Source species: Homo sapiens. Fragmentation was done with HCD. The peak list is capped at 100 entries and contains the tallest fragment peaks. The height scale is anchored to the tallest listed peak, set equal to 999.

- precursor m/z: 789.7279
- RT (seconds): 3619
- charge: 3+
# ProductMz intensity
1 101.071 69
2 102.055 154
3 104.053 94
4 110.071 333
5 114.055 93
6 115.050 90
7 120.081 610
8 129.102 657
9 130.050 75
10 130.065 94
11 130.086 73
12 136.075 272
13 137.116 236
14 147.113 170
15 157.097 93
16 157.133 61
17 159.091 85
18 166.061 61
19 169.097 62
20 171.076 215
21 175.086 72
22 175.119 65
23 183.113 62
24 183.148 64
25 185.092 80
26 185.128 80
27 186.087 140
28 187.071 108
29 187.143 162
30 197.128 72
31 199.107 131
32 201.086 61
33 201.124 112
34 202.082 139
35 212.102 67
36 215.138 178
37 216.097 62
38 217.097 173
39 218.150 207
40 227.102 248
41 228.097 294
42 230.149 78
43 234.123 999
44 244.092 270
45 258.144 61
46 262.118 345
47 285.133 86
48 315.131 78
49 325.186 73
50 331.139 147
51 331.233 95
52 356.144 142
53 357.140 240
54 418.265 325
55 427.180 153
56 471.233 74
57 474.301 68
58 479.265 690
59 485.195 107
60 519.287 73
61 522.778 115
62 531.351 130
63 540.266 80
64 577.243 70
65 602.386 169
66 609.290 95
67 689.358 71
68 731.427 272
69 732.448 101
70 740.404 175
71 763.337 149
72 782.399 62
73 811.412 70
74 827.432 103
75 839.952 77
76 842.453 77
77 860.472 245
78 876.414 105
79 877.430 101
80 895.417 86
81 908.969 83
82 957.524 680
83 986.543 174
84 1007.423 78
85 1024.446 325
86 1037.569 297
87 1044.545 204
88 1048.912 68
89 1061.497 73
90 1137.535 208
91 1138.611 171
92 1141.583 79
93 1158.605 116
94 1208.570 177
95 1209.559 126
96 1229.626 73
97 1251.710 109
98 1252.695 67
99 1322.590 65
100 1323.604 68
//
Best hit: NFSVFHYEIANSPEEAISLAK via the M+1 peak (0.90)
PTMs: none
Chemical formula: C108H160N26O34
Matched intensity: 62%
Cleavages seen: 15 of 20
Protein: 14-3-3 protein sigma (SFN, P31947)
Position in protein: 175-195
Species: Homo sapiens
Stretches of unproven order: N1-F2, S3-Y7
Annotated peaks:
* 102.055 = imm. E
* 110.071 = imm. H
* 120.081 = imm. F
* 129.102 = y1-H2O
* 130.086 = y1-NH3
* 136.075 = imm. Y
* 147.113 = y1
* 157.097 = SP-CO internal
* 157.133 = IA-CO internal
* 185.092 = SP internal
* 185.128 = IA internal
* 186.087 = AN internal
* 199.107 = PE-CO internal
* 201.086 = EA internal
* 201.124 = y2-NH3
* 202.082 = NS internal
* 218.150 = y2
* 227.102 = PE internal
* 234.123 = a2
* 262.118 = b2
* 285.133 = FH internal
* 331.139 = b3-H2O
* 331.233 = y3
* 356.144 = PEE internal
* 418.265 = y4
* 427.180 = PEEA internal
* 471.233 = SVFH internal
* 479.265 = y9++
* 522.778 = y10++
* 531.351 = y5
* 540.266 = PEEAI internal
* 577.243 = FHYE internal
* 602.386 = y6
* 731.427 = y7
* 842.453 = y8-H2O
* 860.472 = y8
* 895.417 = b7
* 957.524 = y9
* 1007.423 = b8-NH3
* 1024.446 = b8
* 1044.545 = y10
* 1137.535 = b9
* 1158.605 = y11
* 1208.570 = b10
* 1229.626 = y12